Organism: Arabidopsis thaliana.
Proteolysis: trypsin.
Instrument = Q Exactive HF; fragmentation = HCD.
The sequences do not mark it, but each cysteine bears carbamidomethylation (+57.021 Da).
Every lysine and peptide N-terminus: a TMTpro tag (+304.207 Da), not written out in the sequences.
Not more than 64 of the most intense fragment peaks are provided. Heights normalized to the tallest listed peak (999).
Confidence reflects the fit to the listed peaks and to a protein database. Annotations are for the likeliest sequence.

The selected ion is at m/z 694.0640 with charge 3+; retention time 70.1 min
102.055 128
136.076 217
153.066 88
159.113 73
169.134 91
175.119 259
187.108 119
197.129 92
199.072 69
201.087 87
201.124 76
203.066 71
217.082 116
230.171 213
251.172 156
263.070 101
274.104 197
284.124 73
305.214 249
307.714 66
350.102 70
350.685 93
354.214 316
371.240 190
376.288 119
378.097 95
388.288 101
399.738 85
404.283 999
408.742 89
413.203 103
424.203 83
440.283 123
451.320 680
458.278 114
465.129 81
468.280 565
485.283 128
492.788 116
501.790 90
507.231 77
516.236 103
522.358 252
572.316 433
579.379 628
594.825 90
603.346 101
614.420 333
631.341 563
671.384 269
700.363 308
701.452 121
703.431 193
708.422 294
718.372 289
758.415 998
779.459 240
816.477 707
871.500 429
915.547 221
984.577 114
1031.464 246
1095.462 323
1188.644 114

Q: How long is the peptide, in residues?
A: Residues: 15.

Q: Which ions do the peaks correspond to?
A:
102.055 imm(E)
274.104 int(SEG)
305.214 tag ion
376.288 a1
404.283 b1
413.203 int(PISD)
451.320 y1
522.358 y2
579.379 y3
614.420 b3
701.452 b4
708.422 y4
779.459 y5
816.477 b5
915.547 b6
984.577 b7-H2O
1188.644 b9

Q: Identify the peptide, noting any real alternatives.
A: {"VPISDVSEGLAEGAK": 0.99}
Further peaks fit a co-eluting peptide: YYSM(+15.99)DDLLSVSNPVR (3+, m/z 693.68): y1 175.119, y3 371.240, y4 485.283, y5 572.316, b2 631.341, y6 671.384, b3 718.372, y7 758.415, y8 871.500, b6 1095.462